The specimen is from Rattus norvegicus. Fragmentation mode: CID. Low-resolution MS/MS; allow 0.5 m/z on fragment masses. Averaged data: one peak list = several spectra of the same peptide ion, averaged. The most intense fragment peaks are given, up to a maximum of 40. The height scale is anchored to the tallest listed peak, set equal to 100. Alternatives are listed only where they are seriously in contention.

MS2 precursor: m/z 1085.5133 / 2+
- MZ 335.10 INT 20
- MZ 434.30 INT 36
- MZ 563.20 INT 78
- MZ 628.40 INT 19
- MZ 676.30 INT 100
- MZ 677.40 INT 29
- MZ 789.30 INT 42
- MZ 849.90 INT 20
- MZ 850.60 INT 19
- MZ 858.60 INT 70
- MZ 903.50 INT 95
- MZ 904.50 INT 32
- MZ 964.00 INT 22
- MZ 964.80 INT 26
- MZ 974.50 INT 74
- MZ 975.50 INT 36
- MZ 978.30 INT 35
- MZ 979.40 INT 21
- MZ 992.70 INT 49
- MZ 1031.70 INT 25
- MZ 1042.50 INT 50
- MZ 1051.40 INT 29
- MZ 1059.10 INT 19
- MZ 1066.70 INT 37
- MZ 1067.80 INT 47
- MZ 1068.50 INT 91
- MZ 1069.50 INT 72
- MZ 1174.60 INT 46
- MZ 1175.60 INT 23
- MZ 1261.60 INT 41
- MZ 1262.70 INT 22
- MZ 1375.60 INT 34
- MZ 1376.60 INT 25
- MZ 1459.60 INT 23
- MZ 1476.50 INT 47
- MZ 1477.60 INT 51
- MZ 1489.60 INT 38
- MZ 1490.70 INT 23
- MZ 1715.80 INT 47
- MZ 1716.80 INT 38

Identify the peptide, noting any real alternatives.
- EGGPNPENNSSLANILEVC(cam)R | almost certain

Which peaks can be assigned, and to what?
y5 at 676.30, y7 at 903.50, y4 at 563.20, y8 at 974.50, y15^2+ at 858.60, b15-NH3 at 1477.60, y18^2+ at 992.70, y15 at 1715.80, y10 at 1174.60, y6 at 789.30, y11 at 1261.60, y13 at 1489.60, y15 13C at 1716.80, y3 at 434.30, y8 13C at 975.50, y12 at 1375.60, y7 13C at 904.50, y5 13C at 677.40, y12 13C at 1376.60, y10 13C at 1175.60, y13 13C at 1490.70, y17^2+ at 964.00, y11 13C at 1262.70, y2 at 335.10, y15-H2O^2+ or y15-NH3^2+ at 849.90